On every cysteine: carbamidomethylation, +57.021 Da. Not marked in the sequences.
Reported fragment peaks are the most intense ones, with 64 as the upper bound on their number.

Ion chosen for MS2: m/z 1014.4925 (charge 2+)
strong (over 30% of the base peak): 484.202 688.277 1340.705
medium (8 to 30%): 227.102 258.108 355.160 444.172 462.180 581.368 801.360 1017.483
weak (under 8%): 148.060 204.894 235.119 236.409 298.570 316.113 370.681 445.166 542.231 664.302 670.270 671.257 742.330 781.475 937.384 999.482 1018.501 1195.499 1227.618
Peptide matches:
  STDAGQSLKEPLLPEQEGE	90%
Modified residues: none; Matched intensity: 79%; Bond coverage: 5 of 18; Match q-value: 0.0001; From protein: Transmembrane protein (TGGT1_305810, S7VWD6); Protein positions: 389-407; Protein's organism: Toxoplasma gondii; Order taken from the database: S1-E10, P11-L12, P14-E15, Q16-G18
Peak labels:
y6: 688.277
b13: 1340.705
int(PEQE): 484.202
int(PEQ): 355.160
b10: 1017.483
int(EQ): 258.108
int(EP): 227.102
y4: 462.180
y4-H2O: 444.172
y7: 801.360
b12: 1227.618
b8-H2O: 742.330
y6-H2O: 670.270
y1: 148.060
y3-H2O: 316.113

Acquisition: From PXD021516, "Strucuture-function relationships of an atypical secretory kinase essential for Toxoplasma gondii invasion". Sample origin: Toxoplasma gondii GT1. Digestion enzyme: trypsin. The spectra were recorded on Q Exactive Plus.